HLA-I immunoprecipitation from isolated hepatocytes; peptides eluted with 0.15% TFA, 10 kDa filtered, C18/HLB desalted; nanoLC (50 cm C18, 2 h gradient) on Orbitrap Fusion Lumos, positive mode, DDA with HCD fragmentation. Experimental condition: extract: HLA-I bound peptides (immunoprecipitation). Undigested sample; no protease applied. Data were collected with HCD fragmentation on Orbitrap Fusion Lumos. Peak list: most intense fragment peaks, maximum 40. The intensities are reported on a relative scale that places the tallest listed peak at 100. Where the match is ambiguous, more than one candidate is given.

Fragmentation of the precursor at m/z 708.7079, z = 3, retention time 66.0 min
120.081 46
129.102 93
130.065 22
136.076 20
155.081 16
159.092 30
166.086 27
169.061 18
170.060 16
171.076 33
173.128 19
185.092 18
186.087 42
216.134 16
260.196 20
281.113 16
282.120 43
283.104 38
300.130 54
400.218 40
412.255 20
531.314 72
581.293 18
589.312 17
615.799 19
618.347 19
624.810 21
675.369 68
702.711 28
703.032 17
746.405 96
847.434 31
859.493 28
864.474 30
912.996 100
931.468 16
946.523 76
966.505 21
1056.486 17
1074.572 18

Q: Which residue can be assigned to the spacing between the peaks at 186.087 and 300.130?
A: Gap: 114.043 | Match: asparagine (N) | Residue mass: 114.043

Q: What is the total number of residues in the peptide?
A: Its length is 20 residues.

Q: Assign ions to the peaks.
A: 260.196 is y2+ +KL, 531.314 is y5+ +PSS, 618.347 is y6+ +S, 675.369 is y7+ +G, 746.405 is y8+ +A, 859.493 is y9+ +L, 946.523 is y10+ +S, 1074.572 is y11+ +Q, 912.996 is y17++, 186.087 is b2+ +QG, 300.130 is b3+ +N, 169.061 is b2-NH3+, 282.120 is b3-H2O+, 283.104 is b3-NH3+, 589.312 is b6-H2O+, 847.434 is b8-NH3+, 581.293 is b10-NH3++, 624.810 is b11-NH3++, 702.711 is prec-H2O+++, 703.032 is prec-NH3+++, 185.092 is internal-SP, 216.134 is internal-SK, 400.218 is internal-QSLA, 159.092 is immonium W

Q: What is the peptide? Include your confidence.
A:
1. QGNPPLKEWQSLAGSPSSKL: high

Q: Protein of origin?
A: Peroxisomal bifunctional enzyme (EHHADH, Q08426), residues 704 to 723.

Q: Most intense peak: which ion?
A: mz=912.996; ion=y17++; description=the last 17 residues (PPLKEWQSLAGSPSSKL), charge 2+